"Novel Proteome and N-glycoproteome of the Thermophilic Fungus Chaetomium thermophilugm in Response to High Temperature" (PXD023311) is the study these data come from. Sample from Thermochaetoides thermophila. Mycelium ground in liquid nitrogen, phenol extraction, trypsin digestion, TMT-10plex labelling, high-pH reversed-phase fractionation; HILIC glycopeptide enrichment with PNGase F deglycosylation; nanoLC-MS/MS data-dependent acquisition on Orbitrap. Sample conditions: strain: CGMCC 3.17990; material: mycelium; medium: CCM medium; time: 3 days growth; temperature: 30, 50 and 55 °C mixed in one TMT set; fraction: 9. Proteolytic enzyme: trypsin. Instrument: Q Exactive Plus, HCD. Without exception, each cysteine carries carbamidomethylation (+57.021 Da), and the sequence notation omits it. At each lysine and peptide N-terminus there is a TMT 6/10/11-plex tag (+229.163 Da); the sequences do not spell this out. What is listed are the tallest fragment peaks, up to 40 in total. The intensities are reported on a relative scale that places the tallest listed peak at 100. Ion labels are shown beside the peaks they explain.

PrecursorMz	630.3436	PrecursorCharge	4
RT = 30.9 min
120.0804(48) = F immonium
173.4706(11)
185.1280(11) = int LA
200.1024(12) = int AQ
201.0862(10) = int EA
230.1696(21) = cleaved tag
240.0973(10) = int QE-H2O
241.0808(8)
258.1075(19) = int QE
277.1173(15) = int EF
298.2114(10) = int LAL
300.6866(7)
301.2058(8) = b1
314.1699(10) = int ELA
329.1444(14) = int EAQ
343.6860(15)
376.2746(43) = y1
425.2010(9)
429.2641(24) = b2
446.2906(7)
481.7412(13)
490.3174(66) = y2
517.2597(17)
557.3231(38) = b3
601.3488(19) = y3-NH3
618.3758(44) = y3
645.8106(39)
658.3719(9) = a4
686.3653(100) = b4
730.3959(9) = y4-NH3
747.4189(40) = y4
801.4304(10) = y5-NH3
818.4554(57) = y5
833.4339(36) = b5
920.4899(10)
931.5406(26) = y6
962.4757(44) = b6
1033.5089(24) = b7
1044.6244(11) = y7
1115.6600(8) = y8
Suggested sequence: AQQEFEAQELALLAEQNK
Confidence in the match: 0.99
Modifications: only the fixed ones
Molecular formula: C105[13C]8H182N26[15N]2O36
Monoisotopic mass: 2517.3481 Da
Bond coverage: 15 of 17
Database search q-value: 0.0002
Protein match: Presequence protease, mitochondrial (CTHT_0066280, G0SGG8)
Position in protein: 522-539
Taxon: Chaetomium thermophilum